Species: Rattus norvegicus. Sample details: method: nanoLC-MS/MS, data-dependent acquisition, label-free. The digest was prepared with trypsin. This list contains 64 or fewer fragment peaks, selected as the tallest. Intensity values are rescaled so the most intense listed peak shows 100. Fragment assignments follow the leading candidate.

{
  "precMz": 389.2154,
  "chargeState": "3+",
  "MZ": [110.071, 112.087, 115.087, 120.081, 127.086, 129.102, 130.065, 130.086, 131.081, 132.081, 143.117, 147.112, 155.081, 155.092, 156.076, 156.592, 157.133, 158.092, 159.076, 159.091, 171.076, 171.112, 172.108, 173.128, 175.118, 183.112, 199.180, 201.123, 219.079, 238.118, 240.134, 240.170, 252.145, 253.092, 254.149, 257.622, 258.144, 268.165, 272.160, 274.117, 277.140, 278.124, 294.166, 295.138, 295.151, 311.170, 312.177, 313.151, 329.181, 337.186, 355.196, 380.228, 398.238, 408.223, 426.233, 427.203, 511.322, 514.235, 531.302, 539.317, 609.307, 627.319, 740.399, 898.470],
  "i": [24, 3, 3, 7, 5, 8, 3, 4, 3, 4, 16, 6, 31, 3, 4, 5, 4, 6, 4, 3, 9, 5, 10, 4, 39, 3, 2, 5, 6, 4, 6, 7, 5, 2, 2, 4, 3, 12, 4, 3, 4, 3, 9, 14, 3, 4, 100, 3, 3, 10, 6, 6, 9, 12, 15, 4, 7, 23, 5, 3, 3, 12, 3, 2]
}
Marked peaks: {"imm(H)": 110.071, "imm(R-NH3)": 112.087, "a2": 127.086, "internal SA-CO": 131.081, "internal GL-CO": 143.117, "b2": 155.081, "y2++": 156.592, "y1-NH3": 158.092, "internal SA": 159.076, "internal GL": 171.112, "internal LS-CO": 173.128, "y1": 175.118, "internal LS-H2O": 183.112, "internal LS": 201.123, "internal GLS-H2O": 240.134, "a3": 240.170, "internal DH": 253.092, "internal LSA-H2O": 254.149, "y4++": 257.622, "internal GLS": 258.144, "b3": 268.165, "internal LSA": 272.160, "y2-H2O": 294.166, "y2-NH3": 295.151, "y2": 312.177, "internal GLSA": 329.181, "b4-H2O": 337.186, "b4": 355.196, "a5": 398.238, "b5-H2O": 408.223, "b5": 426.233, "y3": 427.203, "a6": 511.322, "y4": 514.235, "b6": 539.317, "y5-H2O": 609.307, "y5": 627.319, "y6": 740.399, "y8": 898.470}
Best hit: PGLSALLSDHR
Estimated probability: 0.99
PTMs: none
Calculated monoisotopic mass: 1164.6251 Da
Error: -0.6 ppm
Backbone bonds with an ion: 9 of 10
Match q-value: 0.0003
Taxon: Rattus norvegicus
Precursor neutral mass: 1164.624 Da
Peptide ends: one end was not made by the enzyme
Residues whose order the peaks leave open: P1-G2